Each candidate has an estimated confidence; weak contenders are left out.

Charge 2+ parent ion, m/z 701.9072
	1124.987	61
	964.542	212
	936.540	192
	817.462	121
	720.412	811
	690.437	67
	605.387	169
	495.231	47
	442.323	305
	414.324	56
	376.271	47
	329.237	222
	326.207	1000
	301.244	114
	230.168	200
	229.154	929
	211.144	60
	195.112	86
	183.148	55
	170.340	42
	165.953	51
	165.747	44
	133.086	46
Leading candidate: (tmt)-VLYDPFLPPL [fairly high]
Monoisotopic mass: 1401.8111 Da
Share of listed intensity explained: 91%
Cleavages seen: 8 of 9
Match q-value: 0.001
From protein: Carbonic anhydrase-related protein 11 (CA11, O75493)
Precursor neutral mass: 1401.800 Da
Peptide ends: one end was not made by the enzyme
Residues the ladder does not order: P9-L10
Peak annotations:
| m/z | ion |
|---|---|
| 195.112 | PP internal |
| 211.144 | y2-H2O |
| 229.154 | y2 |
| 230.168 | intact tag |
| 301.244 | a1 |
| 326.207 | y3 |
| 329.237 | b1 |
| 414.324 | a2 |
| 442.323 | b2 |
| 605.387 | b3 |
| 720.412 | b4 |
| 817.462 | b5 |
| 936.540 | a6 |
| 964.542 | b6 |

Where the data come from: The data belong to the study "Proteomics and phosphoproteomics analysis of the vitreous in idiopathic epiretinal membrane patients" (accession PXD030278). Sample organism: Homo sapiens. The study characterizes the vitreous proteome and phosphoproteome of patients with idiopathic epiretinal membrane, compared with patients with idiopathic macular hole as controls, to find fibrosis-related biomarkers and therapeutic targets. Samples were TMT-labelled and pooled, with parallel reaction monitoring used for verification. Sample conditions: material: vitreous humor. Digestion protease: trypsin. Note that the data were acquired on Orbitrap Exploris 480 with HCD fragmentation.